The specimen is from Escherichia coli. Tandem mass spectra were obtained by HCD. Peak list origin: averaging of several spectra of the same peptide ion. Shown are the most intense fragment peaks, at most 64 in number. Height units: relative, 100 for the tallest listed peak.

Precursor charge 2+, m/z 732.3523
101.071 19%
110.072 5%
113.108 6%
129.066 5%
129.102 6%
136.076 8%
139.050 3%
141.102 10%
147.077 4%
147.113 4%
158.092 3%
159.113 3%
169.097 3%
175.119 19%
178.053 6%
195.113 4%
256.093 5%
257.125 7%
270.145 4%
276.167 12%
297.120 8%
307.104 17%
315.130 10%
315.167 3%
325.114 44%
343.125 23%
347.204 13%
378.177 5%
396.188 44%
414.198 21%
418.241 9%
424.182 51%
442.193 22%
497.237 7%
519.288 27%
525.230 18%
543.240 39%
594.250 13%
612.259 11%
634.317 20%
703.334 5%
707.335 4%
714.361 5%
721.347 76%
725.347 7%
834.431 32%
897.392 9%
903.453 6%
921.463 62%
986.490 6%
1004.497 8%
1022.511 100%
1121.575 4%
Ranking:
1. Q[Gln->pyro-Glu]GSSVTSLSDTAATR: confident, 99%
Mods: cyclisation to pyroglutamate on Q1
Elemental formula: C58H98N18O26
Theoretical neutral mass: 1462.6900 Da
Explained intensity: 75%
Backbone bonds with an ion: 12 of 14
What each peak is:
158.092 y1-17
175.119 y1
256.093 b3
276.167 y2
315.130 a4
325.114 b4-18
343.125 b4
347.204 y3
414.198 a5
418.241 y4
424.182 b5-18
442.193 b5
519.288 y5
525.230 b6-18
543.240 b6
612.259 b7-18
634.317 y6
703.334 y7-18
721.347 y7
725.347 b8-18
834.431 y8
903.453 y9-18
921.463 y9
1004.497 y10-18
1022.511 y10
1121.575 y11